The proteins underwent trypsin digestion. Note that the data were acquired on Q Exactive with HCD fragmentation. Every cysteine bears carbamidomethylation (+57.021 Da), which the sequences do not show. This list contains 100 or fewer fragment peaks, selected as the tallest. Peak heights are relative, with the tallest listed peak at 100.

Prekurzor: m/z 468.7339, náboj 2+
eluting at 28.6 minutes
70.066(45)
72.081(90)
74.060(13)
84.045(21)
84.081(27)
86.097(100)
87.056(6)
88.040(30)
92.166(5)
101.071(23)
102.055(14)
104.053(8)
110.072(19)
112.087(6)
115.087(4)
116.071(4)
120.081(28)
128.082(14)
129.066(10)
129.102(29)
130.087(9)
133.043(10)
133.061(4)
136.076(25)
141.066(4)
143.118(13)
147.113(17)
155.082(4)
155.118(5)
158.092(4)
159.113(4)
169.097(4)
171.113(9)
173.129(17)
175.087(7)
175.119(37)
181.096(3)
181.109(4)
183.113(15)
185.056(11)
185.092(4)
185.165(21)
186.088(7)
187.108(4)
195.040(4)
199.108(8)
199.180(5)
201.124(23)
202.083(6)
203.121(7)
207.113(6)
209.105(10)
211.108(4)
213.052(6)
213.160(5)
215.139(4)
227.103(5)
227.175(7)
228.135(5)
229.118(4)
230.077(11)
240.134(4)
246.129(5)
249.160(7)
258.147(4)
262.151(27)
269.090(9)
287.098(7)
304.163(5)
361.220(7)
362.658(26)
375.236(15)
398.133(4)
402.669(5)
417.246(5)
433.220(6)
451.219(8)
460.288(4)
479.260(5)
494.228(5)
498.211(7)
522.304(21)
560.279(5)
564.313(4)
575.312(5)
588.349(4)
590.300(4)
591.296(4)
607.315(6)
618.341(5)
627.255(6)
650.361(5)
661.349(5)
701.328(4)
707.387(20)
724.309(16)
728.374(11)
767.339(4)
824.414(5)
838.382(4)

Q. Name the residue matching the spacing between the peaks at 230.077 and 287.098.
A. They sit 57.021 apart, and that matches glycine (G) (residue mass 57.021).

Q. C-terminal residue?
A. Arginine, written R.

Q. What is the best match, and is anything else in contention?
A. DNGQFLSR (99%)

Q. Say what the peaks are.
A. 86.097 L/I immonium, 175.119 y1, 88.040 a1, 120.081 F immonium, 262.151 y2, 101.071 Q immonium, 522.304 y4, 84.045 Q-NH3 immonium, 707.387 y6, 375.236 y3, 230.077 b2, 269.090 b3-H2O, 287.098 b3, 213.052 b2-NH3, 87.056 N immonium, 202.083 a2, 112.087 R-NH3 immonium, 650.361 y5, 398.133 b4-NH3, 158.092 y1-NH3

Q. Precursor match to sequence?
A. Computed m/z 468.7303, giving +7.6 ppm error.

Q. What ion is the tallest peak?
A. At m/z 86.097: L/I immonium, corresponding to the immonium ion of leucine or isoleucine.

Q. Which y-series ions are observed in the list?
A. y1, y2, y3, y4, y5 and y6.